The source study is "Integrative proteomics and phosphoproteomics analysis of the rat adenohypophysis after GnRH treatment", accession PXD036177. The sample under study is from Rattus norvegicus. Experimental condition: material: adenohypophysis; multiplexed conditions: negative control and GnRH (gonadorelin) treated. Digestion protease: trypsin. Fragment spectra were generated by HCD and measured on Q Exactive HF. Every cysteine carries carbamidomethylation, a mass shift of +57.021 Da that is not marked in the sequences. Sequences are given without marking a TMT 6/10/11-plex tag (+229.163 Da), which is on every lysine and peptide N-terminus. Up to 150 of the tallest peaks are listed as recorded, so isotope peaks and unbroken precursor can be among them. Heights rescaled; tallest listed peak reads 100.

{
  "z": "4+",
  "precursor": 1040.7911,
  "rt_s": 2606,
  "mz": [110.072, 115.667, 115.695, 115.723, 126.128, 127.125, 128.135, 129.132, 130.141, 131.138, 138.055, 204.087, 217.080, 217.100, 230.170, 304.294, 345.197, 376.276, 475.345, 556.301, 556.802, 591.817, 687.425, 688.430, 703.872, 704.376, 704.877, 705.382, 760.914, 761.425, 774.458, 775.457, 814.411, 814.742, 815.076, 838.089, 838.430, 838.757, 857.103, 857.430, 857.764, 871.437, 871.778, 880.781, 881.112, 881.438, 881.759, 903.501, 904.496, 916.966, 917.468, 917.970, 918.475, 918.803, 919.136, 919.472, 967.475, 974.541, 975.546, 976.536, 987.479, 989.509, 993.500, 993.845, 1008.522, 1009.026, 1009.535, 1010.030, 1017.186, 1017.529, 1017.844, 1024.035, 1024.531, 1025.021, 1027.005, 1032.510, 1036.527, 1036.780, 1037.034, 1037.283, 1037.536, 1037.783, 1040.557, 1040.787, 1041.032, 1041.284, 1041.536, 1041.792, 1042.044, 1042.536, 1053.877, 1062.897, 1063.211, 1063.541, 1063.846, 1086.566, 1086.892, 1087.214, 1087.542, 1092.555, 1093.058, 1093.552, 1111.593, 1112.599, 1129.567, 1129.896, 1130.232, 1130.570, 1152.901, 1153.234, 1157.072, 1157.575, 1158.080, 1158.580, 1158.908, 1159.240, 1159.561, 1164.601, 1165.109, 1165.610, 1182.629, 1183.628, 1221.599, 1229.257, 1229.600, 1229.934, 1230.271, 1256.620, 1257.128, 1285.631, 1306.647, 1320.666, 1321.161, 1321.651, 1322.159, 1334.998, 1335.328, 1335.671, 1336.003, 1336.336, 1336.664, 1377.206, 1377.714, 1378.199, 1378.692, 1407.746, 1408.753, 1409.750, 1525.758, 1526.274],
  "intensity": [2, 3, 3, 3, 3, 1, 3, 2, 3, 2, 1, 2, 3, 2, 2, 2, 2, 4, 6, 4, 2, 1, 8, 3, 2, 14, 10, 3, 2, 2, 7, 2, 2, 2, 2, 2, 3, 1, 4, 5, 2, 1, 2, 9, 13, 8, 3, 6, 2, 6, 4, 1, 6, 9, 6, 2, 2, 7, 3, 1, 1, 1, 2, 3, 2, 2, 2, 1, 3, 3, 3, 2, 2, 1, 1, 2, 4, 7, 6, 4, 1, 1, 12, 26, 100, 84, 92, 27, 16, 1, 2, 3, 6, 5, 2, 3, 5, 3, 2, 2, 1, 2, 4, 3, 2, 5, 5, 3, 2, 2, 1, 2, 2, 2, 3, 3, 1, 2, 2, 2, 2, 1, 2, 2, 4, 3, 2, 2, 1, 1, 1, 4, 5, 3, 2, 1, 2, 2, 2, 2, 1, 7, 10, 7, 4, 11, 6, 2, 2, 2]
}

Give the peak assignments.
{"376.276": "y1", "475.345": "y2", "687.425": "y4", "774.458": "y5", "903.501": "y6", "974.541": "y7", "1111.593": "y8", "556.301": "y8^2", "1182.629": "y9", "591.817": "y9^2", "1407.746": "y11", "704.376": "y11^2", "760.914": "y12^2", "1164.601": "y20^2", "1063.211": "y27^3", "345.197": "b1", "703.872": "b10^2", "916.966": "b14^2", "967.475": "b15^2", "1092.555": "b17^2", "1157.072": "b18^2", "814.411": "b19^3", "1256.620": "b20^2", "838.089": "b20^3", "857.103": "b21^3", "1320.666": "b22^2", "880.781": "b22^3", "1377.206": "b23^2", "918.475": "b23^3", "993.500": "b25^3", "1017.186": "b26^3", "1086.566": "b28^3", "1129.567": "b29^3", "1229.257": "b32^3", "1036.527": "prec-NH3^4", "1040.787": "prec^4", "217.080": "int. DT", "110.072": "imm. H", "230.170": "cleaved tag", "126.128": "reporter ion", "127.125": "reporter ion", "128.135": "reporter ion", "129.132": "reporter ion", "130.141": "reporter ion", "131.138": "reporter ion", "556.802": "y8^2 M+1", "688.430": "y4 M+1", "704.877": "y11^2 M+1", "705.382": "y11^2 M+2", "775.457": "y5 M+1", "814.742": "b19^3 M+1", "815.076": "b19^3 M+2", "838.430": "b20^3 M+1", "838.757": "b20^3 M+2", "857.430": "b21^3 M+1", "857.764": "b21^3 M+2", "881.112": "b22^3 M+1", "904.496": "y6 M+1", "917.468": "b14^2 M+1", "917.970": "b14^2 M+2", "918.803": "b23^3 M+1", "919.136": "b23^3 M+2", "919.472": "b23^3 M+3", "975.546": "y7 M+1", "1017.529": "b26^3 M+1", "1036.780": "prec-NH3^4 M+1", "1037.034": "prec-NH3^4 M+2", "1037.283": "prec-NH3^4 M+3", "1041.032": "prec^4 M+1", "1041.284": "prec^4 M+2", "1041.536": "prec^4 M+3", "1063.541": "y27^3 M+1", "1086.892": "b28^3 M+1", "1093.058": "b17^2 M+1", "1093.552": "b17^2 M+2", "1112.599": "y8 M+1", "1129.896": "b29^3 M+1", "1130.232": "b29^3 M+2", "1130.570": "b29^3 M+3", "1157.575": "b18^2 M+1", "1158.080": "b18^2 M+2", "1158.580": "b18^2 M+3", "1165.109": "y20^2 M+1", "1165.610": "y20^2 M+2", "1183.628": "y9 M+1", "1229.600": "b32^3 M+1", "1229.934": "b32^3 M+2", "1230.271": "b32^3 M+3", "1257.128": "b20^2 M+1", "1321.161": "b22^2 M+1", "1321.651": "b22^2 M+2", "1322.159": "b22^2 M+3", "1377.714": "b23^2 M+1", "1408.753": "y11 M+1", "1409.750": "y11 M+2"}

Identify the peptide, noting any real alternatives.
* DVAEEISNYRPTIDTLHEQAGALPQAHAESPDVK [confident, 99%]